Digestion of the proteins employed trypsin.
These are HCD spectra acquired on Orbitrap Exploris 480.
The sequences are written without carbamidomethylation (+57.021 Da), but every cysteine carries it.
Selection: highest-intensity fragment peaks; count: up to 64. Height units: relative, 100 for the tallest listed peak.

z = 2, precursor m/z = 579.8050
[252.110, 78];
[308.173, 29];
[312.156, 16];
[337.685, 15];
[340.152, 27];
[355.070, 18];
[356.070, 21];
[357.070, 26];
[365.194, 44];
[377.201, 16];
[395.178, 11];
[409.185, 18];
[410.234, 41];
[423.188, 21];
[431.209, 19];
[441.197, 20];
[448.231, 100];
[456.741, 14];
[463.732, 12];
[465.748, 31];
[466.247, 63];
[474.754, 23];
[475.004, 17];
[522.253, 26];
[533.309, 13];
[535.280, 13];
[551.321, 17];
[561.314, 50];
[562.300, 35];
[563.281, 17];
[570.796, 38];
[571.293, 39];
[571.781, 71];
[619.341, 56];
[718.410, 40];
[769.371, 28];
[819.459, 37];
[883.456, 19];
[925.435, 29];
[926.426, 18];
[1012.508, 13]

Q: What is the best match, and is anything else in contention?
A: (pyro)-QVETVNKTEK, 0.99

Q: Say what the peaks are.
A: a3 312.16, b3 340.15, y3 377.20, y7++ 410.23, b4-H2O 423.19, b4 441.20, y8-H2O++ 465.75, y8-NH3++ 466.25, y8++ 474.75, b5-H2O 522.25, precursor-H2O++ 570.80, precursor-NH3++ 571.29, y5 619.34, y6 718.41, y7 819.46, b8 883.46, b9 1012.51

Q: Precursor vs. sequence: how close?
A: The error is +2.3 ppm, given a calculated m/z of 579.8037.

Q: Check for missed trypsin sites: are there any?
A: Missed sites: 1, after K7.